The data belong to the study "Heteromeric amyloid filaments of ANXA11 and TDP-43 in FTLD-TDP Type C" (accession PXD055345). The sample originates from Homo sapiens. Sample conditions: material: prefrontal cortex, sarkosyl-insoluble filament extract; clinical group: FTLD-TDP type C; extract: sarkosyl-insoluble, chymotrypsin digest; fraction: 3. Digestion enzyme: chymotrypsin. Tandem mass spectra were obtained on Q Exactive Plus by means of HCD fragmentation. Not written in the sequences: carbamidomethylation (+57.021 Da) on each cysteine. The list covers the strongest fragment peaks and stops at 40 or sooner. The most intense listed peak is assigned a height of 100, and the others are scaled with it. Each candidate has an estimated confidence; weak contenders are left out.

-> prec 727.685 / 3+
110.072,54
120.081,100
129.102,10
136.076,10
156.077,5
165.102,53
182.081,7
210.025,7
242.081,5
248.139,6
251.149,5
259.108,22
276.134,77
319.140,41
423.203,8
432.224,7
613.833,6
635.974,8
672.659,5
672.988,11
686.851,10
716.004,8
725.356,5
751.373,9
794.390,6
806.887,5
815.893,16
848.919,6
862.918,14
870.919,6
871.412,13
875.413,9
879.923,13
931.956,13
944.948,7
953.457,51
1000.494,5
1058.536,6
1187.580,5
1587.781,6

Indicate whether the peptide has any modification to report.
No.

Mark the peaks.
110.072 imm. H
120.081 imm. F
136.076 imm. Y
182.081 y1
248.139 a2
251.149 internal-IH
259.108 b2-NH3
276.134 b2
319.140 y2
423.203 b3
432.224 y3
635.974 y16 3+
686.851 y12 2+
751.373 y13 2+
806.887 y14-H2O 2+
815.893 y14 2+
870.919 y15-H2O 2+
871.412 y15-NH3 2+
875.413 b15 2+
879.923 y15 2+
931.956 b16 2+
944.948 y16-NH3 2+
953.457 y16 2+
1058.536 y9
1187.580 y10

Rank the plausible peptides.
FQFQEEGKEGENRAVIHY (99%)